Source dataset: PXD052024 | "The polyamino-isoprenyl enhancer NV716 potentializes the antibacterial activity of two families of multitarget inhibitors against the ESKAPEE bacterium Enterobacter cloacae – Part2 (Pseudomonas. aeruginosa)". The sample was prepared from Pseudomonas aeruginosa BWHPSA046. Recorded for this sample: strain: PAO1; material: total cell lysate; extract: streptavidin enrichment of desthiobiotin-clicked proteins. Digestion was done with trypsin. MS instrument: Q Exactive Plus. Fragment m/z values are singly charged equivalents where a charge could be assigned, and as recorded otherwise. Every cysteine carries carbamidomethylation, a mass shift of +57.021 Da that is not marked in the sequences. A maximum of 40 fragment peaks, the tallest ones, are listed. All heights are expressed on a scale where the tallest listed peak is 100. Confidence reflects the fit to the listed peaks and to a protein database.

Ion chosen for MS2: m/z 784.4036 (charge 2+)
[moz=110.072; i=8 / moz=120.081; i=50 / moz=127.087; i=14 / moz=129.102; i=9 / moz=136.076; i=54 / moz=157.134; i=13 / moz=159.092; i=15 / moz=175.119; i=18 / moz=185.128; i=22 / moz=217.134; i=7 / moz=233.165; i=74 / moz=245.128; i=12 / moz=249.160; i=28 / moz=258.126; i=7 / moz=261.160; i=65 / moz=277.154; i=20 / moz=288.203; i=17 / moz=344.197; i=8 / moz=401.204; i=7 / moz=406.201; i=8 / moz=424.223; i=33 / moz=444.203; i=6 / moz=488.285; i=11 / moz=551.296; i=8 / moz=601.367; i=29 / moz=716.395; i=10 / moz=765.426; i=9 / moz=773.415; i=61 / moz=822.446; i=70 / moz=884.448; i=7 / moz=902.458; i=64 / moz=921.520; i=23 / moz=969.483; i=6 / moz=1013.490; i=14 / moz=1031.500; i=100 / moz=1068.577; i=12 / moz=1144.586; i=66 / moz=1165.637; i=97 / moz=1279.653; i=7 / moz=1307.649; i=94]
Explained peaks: y1 +R (175.119), y2 +I (288.203), y4 +AE (488.285), y5 +I (601.367), y6 +D (716.395), y7 +G (773.415), y8 +E (902.458), y9 +E (1031.500), y10 +L (1144.586), y11 +Y (1307.649), b2 +FI (261.160), b3 +Y (424.223), y8-H2O (884.448), y9-H2O (1013.490), a2 (233.165), IA-CO internal (157.134), IA internal (185.128), IY-CO internal (249.160), IY internal (277.154), imm. F (120.081), imm. Y (136.076)
What it could be: {"FIYLEEGDIAEIR": "confident, 99%"}
Modifications: none | Calculated mass: 1566.7930 Da | Precursor error: -0.2 ppm | Intensity explained: 72% | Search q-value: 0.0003 | Protein: Glutamine--fructose-6-phosphate aminotransferase [isomerizing] (glmS, Q9HT25) | Residues: 205-217 | Species: Pseudomonas aeruginosa | Residues the ladder does not order: F1-I2, A10-E11